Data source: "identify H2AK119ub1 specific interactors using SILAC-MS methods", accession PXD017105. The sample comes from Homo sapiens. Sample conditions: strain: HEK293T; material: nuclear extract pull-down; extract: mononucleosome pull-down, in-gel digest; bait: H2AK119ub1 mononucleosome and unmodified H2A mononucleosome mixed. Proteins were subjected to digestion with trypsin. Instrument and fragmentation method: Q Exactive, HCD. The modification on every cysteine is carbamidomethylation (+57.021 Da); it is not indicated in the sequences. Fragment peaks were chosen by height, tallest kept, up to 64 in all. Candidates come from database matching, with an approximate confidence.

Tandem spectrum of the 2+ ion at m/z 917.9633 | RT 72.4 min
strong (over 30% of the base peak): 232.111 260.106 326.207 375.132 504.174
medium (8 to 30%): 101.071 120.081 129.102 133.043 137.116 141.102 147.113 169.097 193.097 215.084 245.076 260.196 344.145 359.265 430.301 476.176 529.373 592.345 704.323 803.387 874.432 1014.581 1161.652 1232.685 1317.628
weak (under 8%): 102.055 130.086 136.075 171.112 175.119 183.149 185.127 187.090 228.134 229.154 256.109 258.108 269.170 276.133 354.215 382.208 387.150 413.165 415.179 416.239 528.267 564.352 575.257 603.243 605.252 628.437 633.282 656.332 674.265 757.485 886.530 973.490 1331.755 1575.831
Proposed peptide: CVDEVAFQEEVVAVLK
Match confidence: 99%
Mods: only the fixed ones; Molecular formula: C81H131N19O27S; Theoretical neutral mass: 1833.9183 Da; Error: -3.4 ppm; Measured neutral mass: 1833.912 Da
Assignments:
101.071: immonium Q
102.055: immonium E
120.081: immonium F
129.102: y1-H2O
130.086: y1-NH3
133.043: a1
147.113: y1
171.112: int. VA
232.111: a2
245.076: int. DE
258.108: int. QE
260.106: b2
260.196: y2
276.133: int. FQ
344.145: int. VDE
359.265: y3
375.132: b3
387.150: int. QEE
415.179: int. DEVA
430.301: y4
504.174: b4
529.373: y5
603.243: b5
628.437: y6
757.485: y7
886.530: y8
1014.581: y9
1161.652: y10
1232.685: y11
1331.755: y12
1575.831: y14